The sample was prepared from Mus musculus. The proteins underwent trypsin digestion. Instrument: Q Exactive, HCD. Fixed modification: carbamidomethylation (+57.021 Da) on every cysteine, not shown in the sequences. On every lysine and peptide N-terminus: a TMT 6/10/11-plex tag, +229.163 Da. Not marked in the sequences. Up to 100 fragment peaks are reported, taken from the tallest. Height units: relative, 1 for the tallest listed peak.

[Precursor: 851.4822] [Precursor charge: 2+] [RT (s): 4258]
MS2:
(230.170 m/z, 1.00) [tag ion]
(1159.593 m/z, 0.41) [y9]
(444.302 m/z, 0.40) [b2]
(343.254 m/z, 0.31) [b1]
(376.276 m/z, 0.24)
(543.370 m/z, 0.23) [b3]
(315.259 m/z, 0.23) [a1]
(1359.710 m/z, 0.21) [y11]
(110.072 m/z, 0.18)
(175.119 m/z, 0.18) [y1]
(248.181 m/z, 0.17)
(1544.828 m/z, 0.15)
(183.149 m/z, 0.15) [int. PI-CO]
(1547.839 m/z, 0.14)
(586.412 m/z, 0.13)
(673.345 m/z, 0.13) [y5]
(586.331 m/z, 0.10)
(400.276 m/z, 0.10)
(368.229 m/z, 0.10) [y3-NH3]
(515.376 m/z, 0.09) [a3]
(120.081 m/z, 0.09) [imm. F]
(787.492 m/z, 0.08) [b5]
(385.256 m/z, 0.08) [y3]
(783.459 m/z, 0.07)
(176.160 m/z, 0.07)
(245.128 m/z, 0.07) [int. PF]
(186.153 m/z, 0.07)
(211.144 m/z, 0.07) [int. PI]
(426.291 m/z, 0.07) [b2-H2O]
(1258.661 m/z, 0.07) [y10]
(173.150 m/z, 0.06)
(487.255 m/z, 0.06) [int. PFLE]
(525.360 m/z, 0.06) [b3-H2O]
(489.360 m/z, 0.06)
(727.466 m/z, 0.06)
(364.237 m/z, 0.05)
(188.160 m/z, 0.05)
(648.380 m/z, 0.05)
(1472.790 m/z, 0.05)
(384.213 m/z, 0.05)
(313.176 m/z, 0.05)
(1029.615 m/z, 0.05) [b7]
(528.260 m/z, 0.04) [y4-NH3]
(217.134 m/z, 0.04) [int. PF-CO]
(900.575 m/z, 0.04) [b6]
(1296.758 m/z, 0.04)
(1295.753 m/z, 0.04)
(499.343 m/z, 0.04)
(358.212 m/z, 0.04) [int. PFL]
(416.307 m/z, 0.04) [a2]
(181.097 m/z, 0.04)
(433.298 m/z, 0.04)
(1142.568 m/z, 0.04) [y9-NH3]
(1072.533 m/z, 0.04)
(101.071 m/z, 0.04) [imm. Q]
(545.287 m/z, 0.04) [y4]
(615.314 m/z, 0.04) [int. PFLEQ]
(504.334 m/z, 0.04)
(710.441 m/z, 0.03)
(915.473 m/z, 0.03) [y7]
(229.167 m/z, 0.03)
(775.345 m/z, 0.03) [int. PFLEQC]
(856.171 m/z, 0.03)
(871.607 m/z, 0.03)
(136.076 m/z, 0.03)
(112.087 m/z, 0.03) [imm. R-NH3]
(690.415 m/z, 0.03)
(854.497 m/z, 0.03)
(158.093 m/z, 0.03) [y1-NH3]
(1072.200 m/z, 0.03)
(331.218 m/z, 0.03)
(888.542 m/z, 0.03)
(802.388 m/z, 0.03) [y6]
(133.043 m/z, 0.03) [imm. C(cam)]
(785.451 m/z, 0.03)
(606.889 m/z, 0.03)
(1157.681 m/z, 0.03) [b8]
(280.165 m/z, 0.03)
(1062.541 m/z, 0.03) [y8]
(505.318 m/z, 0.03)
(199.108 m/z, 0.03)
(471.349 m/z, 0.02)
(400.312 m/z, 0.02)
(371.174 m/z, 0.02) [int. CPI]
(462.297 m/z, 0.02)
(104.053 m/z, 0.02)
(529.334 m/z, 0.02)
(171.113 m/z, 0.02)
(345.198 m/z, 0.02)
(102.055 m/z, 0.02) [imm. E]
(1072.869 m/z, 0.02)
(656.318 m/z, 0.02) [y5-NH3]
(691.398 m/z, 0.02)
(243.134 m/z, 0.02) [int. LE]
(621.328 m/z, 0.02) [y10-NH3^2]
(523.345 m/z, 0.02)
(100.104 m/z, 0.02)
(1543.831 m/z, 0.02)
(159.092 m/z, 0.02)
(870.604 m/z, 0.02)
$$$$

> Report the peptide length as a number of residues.
A total of 12 residues.

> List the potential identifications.
ITVPFLEQCPIR
P(correct): 0.99

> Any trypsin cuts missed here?
Zero.

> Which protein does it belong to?
Prolyl endopeptidase (Prep, Q9QUR6), residues 49 to 60.

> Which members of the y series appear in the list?
y1, y3, y4, y5, y6, y7, y8, y9, y10 and y11.

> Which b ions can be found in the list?
b1, b2, b3, b5, b6, b7 and b8.